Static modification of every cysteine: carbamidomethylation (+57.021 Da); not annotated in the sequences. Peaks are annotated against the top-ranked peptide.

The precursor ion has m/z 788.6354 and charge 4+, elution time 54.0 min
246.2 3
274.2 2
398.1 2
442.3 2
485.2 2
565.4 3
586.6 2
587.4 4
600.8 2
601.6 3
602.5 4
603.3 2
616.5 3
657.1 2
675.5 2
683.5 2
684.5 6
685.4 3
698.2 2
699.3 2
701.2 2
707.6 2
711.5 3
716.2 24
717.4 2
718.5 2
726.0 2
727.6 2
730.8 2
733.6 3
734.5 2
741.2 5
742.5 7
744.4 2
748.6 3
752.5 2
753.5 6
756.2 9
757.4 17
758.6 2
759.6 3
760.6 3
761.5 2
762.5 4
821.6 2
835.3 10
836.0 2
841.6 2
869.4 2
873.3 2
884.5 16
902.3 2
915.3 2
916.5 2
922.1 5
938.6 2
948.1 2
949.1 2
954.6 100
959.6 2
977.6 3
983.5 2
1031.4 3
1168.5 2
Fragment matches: 742.5 = y5 | 1031.4 = y8 | 1168.5 = y9 | 977.6 = y17^2 | 835.3 = y22^3 | 954.6 = y25^3 | 274.2 = b2-18 | 485.2 = b4-17
Proposed sequence: QYPLFRPPAQWSSLLGAAHSSDYSMWR 99%
Chemical formula: C145H207N39O39S
Precursor mass error: -0.3 ppm
Share of listed intensity explained: 39%
Backbone bonds with an ion: 6 of 26
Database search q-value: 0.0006
Observed mass: 3150.512 Da
Residues the ladder does not order: Q1-Y2, P3-F5, R6-Q10, W11-A18, S20-D22, Y23-R27

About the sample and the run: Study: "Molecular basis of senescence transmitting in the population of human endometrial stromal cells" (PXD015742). Source species: Homo sapiens. Sample details: strain: endometrial stromal cells from menstrual blood; material: conditioned medium (secretome); treatment: untreated (young control); medium: serum-free DMEM/F12, 16 h conditioning. Cleavage enzyme: trypsin. Data acquired on LTQ Orbitrap Velos. Expect fragment mass errors of up to 0.5 m/z.